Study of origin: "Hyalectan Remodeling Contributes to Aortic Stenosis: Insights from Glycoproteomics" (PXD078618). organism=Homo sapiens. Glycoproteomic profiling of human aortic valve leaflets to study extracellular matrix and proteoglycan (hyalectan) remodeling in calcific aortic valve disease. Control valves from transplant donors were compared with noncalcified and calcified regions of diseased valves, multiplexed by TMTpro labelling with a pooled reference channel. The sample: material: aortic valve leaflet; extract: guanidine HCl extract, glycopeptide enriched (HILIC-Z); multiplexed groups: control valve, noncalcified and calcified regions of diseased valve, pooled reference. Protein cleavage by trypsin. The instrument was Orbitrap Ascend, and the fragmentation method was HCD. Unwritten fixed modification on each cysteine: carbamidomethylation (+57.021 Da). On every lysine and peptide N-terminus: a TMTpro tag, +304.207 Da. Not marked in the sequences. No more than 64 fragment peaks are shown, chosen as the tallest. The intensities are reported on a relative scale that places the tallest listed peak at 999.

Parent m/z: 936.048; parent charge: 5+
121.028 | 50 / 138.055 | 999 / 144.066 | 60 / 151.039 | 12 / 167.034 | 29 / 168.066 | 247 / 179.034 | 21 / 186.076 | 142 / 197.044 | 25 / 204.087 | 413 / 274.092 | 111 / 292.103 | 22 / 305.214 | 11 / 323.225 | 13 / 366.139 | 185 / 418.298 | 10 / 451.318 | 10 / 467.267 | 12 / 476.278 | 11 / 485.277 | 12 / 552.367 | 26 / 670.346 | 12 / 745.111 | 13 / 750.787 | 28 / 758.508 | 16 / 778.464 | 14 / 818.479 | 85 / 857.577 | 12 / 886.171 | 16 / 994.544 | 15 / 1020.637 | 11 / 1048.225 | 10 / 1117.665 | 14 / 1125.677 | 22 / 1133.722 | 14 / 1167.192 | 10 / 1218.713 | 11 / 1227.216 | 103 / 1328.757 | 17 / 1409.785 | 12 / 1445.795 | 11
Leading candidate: LLQVVYLHSNNITK carrying about 2426 Da of N-glycan of unsettled composition
Assignment confidence: 0.90
Precursor neutral mass: 4675.204 Da
Peaks accounted for: oxonium HexNAc fragment 138.06 | oxonium HexNAc 204.09 | oxonium HexNAc-2H2O 168.07 | oxonium HexHexNAc 366.14 | oxonium HexNAc-H2O 186.08 | Y1++ 1227.22 | Y1+++ 818.48 | oxonium HexNAc fragment 144.07 | Y0+++ 750.79 | y2 552.37 | Y0++ 1125.68 | Y2++ 1328.76 | Y2+++ 886.17 | b4 758.51 | b7 1133.72 | Y3++ 1409.79 | b5 857.58 | whole tag 305.21 | b6 1020.64 | y1 451.32 | b1 418.30 | Y5+++ 1048.23